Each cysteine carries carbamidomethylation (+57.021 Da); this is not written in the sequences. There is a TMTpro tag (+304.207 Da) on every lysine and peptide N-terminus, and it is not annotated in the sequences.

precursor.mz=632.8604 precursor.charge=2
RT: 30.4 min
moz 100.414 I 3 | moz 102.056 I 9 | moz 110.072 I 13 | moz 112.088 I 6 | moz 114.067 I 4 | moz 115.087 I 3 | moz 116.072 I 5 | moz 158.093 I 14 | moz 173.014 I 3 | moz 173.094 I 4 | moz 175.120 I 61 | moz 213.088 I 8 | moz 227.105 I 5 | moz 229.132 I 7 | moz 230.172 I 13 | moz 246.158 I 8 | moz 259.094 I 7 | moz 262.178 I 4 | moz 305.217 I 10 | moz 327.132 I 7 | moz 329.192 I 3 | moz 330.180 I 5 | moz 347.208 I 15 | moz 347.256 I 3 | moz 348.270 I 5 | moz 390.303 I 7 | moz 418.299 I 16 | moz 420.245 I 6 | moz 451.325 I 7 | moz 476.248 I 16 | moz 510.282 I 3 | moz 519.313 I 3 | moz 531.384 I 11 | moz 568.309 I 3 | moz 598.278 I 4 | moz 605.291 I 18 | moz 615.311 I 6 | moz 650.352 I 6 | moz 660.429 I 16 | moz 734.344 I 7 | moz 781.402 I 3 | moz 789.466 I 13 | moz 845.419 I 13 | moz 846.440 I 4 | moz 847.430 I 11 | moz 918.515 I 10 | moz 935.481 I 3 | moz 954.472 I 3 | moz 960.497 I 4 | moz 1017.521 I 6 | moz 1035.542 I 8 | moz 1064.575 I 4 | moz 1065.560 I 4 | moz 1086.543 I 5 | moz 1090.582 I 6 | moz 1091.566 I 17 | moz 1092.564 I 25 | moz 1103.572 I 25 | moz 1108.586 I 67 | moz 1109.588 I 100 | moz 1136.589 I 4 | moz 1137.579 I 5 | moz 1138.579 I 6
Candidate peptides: {"LIEEETAR": "confident, 99%"}
Molecular formula: C48[13C]7H94N12[15N]2O19; Bond coverage: 7 of 7; Protein's organism: Mus musculus; Observed mass: 1263.706 Da; Stretches of unproven order: none
Annotated peaks: 102.06 is immonium E, 112.09 is immonium R-NH3, 158.09 is y(1)-NH3+, 175.12 is y(1)+, 229.13 is y(2)-NH3+, 246.16 is y(2)+, 305.22 is tag ion, 329.19 is y(3)-H2O+, 330.18 is y(3)-NH3+, 347.21 is y(3)+, 390.30 is a(1)+, 418.30 is b(1)+, 476.25 is y(4)+, 531.38 is b(2)+, 605.29 is y(5)+, 660.43 is b(3)+, 734.34 is y(6)+, 789.47 is b(4)+, 847.43 is y(7)+, 918.52 is b(5)+

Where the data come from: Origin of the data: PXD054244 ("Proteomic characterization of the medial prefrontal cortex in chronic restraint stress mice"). Source organism: Mus musculus. Digestion was done with trypsin. The instrument used was Orbitrap Fusion Lumos.